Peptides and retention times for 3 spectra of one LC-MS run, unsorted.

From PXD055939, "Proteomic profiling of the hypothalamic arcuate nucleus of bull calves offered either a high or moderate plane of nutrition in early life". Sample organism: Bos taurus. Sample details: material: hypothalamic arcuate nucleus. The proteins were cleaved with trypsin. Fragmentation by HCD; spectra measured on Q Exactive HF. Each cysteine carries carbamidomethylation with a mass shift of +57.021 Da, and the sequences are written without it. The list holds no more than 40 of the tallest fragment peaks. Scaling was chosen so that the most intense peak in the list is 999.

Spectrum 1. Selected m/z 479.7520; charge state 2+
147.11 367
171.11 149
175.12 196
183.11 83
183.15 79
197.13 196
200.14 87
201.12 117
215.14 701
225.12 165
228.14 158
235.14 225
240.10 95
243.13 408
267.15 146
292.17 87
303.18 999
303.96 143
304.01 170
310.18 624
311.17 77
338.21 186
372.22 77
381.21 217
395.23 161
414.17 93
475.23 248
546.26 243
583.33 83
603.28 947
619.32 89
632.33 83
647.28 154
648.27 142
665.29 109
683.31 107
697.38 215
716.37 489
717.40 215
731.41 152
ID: ELLGAGDQR
Confidence: 99%
Ion assignments: 171.11 LG internal, 175.12 y1, 215.14 a2, 225.12 b2-H2O, 243.13 b2, 303.18 y2, 338.21 b3-H2O, 395.23 b4-H2O, 475.23 y4, 546.26 y5, 603.28 y6, 716.37 y7
Retention time: 30.3 min

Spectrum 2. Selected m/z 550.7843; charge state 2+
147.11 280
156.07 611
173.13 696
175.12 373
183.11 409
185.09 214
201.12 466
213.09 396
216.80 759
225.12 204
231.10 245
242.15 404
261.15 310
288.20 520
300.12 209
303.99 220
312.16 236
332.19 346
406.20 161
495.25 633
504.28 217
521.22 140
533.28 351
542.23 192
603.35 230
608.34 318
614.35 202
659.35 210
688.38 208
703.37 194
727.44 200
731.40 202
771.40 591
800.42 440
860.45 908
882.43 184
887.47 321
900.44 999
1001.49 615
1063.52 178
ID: VTEYLYANK
Confidence: 99%
Ion assignments: 147.11 y1, 173.13 a2, 183.11 b2-H2O, 201.12 b2, 213.09 TE-H2O internal, 231.10 TE internal, 261.15 y2, 312.16 b3-H2O, 332.19 y3, 406.20 EYL internal, 495.25 y4, 608.34 y5, 771.40 y6, 882.43 y7-H2O, 900.44 y7, 1001.49 y8
Retention time: 38.0 min

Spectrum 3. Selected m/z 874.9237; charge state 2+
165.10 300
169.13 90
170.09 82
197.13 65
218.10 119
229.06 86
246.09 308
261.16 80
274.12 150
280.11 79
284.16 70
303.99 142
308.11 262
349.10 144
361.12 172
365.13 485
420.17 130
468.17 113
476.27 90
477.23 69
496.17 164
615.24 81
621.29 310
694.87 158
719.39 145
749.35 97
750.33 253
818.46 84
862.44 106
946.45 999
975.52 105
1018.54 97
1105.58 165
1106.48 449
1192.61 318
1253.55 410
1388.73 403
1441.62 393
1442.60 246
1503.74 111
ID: NMDPVSSAEVGSVSLEK
Confidence: 99%
Ion assignments: 218.10 a2, 229.06 b2-NH3, 246.09 b2, 284.16 PVS internal, 361.12 b3, 476.27 y4, 694.87 y14^2, 719.39 y7, 818.46 y8, 1018.54 y10, 1105.58 y11, 1192.61 y12, 1388.73 y14, 1503.74 y15
Likely co-fragmented peptide: FCGMFCPVEGSSENK (2+, m/z 874.86): 261.16 y2, 308.11 b2, 365.13 b3, 477.23 y4, 496.17 b4, 621.29 y6, 750.33 y7, 946.45 y9, 1106.48 y10, 1253.55 y11, 1441.62 y13
Retention time: 63.0 min